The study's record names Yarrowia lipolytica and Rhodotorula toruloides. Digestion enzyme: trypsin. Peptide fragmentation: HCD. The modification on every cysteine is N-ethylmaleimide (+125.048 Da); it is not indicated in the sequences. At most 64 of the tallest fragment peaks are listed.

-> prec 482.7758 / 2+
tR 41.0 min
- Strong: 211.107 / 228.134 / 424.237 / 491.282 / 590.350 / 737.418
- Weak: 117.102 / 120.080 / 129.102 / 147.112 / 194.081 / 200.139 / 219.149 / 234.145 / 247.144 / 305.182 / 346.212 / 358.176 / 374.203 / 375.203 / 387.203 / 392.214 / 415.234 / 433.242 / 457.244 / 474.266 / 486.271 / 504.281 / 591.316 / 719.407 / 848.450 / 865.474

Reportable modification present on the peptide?
None to report.

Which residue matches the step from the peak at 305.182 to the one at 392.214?
A gap of 87.032 fits serine (S), residue mass 87.032.

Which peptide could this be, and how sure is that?
VQFVVSASK
Confidence: 99%

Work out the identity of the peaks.
147.112 y1; 234.145 y2; 305.182 y3; 392.214 y4; 491.282 y5; 590.350 y6; 737.418 y7; 865.474 y8; 433.242 y8++; 228.134 b2; 375.203 b3; 474.266 b4; 129.102 y1-H2O; 374.203 y4-H2O; 719.407 y7-H2O; 848.450 y8-NH3; 424.237 y8-H2O++; 211.107 b2-NH3; 358.176 b3-NH3; 457.244 b4-NH3; 200.139 a2; 219.149 int(FV-CO); 247.144 int(FV); 346.212 int(FVV); 120.080 imm F

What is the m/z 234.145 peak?
That peak, m/z 234.145, is y2: the last 2 residues (SK), charge 1+.

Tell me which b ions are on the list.
b2, b3 and b4.

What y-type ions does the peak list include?
y1, y2, y3, y4, y5, y6, y7 and y8.